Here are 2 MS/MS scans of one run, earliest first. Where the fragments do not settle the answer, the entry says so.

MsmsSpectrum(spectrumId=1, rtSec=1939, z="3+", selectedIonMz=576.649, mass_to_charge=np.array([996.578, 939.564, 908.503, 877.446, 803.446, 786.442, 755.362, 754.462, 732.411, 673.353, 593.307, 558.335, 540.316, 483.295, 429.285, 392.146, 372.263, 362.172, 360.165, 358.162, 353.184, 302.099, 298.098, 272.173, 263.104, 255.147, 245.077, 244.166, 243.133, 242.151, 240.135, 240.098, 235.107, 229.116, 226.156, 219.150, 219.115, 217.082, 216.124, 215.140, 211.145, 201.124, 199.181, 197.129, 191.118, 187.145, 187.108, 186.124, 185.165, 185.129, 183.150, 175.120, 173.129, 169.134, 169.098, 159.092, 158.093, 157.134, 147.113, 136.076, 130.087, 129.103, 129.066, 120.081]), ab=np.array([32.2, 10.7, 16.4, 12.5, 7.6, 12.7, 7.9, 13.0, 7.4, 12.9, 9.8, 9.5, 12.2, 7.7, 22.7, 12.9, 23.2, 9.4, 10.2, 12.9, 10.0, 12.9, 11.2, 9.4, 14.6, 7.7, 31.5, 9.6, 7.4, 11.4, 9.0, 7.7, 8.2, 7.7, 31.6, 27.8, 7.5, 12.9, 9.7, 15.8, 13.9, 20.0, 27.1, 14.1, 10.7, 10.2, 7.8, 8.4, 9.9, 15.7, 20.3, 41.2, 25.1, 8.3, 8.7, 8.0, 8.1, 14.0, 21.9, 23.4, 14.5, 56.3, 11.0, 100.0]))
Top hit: VFDELQPLIDE[+57.0215]PKK
Confidence in the match: tentative, 50%
Runners-up: VFDELQPLIDEPK[+57.0215]K (doubtful, 10%); VFDELQPLID[+57.0215]EPKK (doubtful, 10%); none of these (doubtful, 30%)
The fragments leave the site open.
Observed mass: 1726.925 Da
Fragment ions, assuming the first: 147.113 (y1), 372.263 (y3), 558.335 (y4), 673.353 (y5), 786.442 (y6), 996.578 (y8), 362.172 (b3), 129.103 (y1-H2O), 130.087 (y1-NH3), 540.316 (y4-H2O), 219.150 (a2), 358.162 (int. DEL), 392.146 (int. FDE), 120.081 (F immonium)

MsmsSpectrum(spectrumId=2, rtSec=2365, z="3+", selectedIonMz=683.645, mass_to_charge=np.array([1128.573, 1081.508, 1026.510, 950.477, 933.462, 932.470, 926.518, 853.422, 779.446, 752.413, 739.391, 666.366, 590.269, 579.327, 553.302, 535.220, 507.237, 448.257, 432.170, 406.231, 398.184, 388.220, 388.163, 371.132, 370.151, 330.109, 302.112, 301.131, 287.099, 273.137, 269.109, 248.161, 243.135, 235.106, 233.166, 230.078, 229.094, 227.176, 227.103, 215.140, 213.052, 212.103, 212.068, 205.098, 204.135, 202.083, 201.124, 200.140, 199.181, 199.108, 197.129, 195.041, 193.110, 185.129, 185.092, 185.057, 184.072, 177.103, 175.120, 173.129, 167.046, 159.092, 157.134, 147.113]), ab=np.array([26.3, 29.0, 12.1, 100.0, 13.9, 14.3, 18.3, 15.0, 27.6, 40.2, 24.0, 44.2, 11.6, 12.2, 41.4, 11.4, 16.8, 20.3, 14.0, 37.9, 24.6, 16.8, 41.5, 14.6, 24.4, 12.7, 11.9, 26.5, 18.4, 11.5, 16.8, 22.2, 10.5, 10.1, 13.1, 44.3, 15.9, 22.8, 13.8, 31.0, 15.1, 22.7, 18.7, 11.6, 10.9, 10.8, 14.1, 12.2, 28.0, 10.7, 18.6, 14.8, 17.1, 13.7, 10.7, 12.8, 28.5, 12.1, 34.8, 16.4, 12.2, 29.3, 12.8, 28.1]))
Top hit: NN[+0.9840]GFFSYHMPNWFGTTK
Confidence in the match: leaning, 70%
Runners-up: N[+0.9840]NGFFSYHMPNWFGTTK (doubtful, 30%)
The fragments leave the site open.
Observed mass: 2047.913 Da
Fragment ions, assuming the first: 147.113 (y1), 248.161 (y2), 406.231 (y4), 553.302 (y5), 853.422 (y7), 950.477 (y8), 230.078 (b2), 287.099 (b3), 388.220 (y4-H2O), 932.470 (y8-H2O), 212.068 (b2-H2O), 213.052 (b2-NH3), 202.083 (a2), 370.151 (int. SYH-H2O), 388.163 (int. SYH), 398.184 (int. PNW), 432.170 (int. YHM), 159.092 (W immonium)

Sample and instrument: Organisms in this study: Rattus norvegicus and Cavia porcellus. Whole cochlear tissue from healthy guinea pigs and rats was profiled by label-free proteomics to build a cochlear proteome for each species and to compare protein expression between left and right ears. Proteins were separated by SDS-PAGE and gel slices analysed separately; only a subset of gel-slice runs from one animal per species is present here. Recorded for this sample: run type: fraction series; material: cochlea (whole tissue); health: healthy; extract: SDS-PAGE in-gel trypsin digest; fraction: gel slice 4. Digestion was done with trypsin. Instrument used: Q Exactive. Fragmentation used: HCD.